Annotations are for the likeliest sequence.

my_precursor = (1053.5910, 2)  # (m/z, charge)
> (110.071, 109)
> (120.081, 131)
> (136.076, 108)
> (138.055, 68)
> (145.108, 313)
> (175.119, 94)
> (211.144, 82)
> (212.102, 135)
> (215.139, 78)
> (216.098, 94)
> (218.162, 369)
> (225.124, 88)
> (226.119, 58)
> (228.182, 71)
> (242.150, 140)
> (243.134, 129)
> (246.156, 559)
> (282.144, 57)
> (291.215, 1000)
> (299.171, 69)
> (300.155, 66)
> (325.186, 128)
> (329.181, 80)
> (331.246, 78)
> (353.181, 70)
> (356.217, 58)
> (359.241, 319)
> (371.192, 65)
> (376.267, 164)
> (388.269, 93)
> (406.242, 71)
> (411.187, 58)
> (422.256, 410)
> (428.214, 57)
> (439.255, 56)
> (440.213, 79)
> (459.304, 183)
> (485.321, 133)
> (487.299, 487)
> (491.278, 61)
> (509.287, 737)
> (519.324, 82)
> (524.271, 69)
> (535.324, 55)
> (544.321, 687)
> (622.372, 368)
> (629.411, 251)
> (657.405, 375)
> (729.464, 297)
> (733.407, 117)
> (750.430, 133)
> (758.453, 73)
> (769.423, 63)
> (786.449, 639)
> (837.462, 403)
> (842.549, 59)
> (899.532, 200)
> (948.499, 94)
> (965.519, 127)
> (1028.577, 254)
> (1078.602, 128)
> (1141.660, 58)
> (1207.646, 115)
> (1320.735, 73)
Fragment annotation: 291.215 (y1 +K[+144.1021]) | 422.256 (y2 +M) | 509.287 (y3 +S) | 622.372 (y4 +L) | 750.430 (y5 +Q) | 837.462 (y6 +S) | 965.519 (y7 +Q) | 1078.602 (y8 +L) | 1207.646 (y9 +E) | 1320.735 (y10 +I) | 246.156 (b1 +[+144.1021]-T) | 359.241 (b2 +L) | 487.299 (b3 +Q) | 544.321 (b4 +G) | 657.405 (b5 +L) | 786.449 (b6 +E) | 899.532 (b7 +I) | 1028.577 (b8 +E) | 1141.660 (b9 +L) | 491.278 (y3-18) | 733.407 (y5-17) | 948.499 (y7-17) | 769.423 (b6-17) | 218.162 (a1) | 331.246 (a2) | 459.304 (a3) | 629.411 (a5) | 758.453 (a6) | 215.139 (LE-28 internal) | 216.098 (QS internal) | 225.124 (LE-18 internal) | 242.150 (LQ internal) | 243.134 (LE internal) | 282.144 (GLE-18 internal) | 299.171 (LQG internal) | 300.155 (GLE internal) | 329.181 (LQS internal) | 353.181 (ELQ-18 internal) | 356.217 (LEI internal) | 371.192 (ELQ internal) | 428.214 (QGLE internal) | 145.108 (intact tag)
Peptide matches:
1. [+144.1021]-TLQGLEIELQSQLSMK[+144.1021] 70%
2. [+144.1021]-TIQGLEIELQSQLSMK[+144.1021] 30%
These differ only by I and L, which have the same mass.
Measured neutral mass: 2105.167 Da

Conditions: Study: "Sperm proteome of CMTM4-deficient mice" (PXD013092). Sample origin: Mus musculus. The sample: material: sperm; itraq mix: Cmtm4 knockout and wild type. Enzyme used for proteolysis: trypsin. The mass spectrometer used for acquisition was Q Exactive.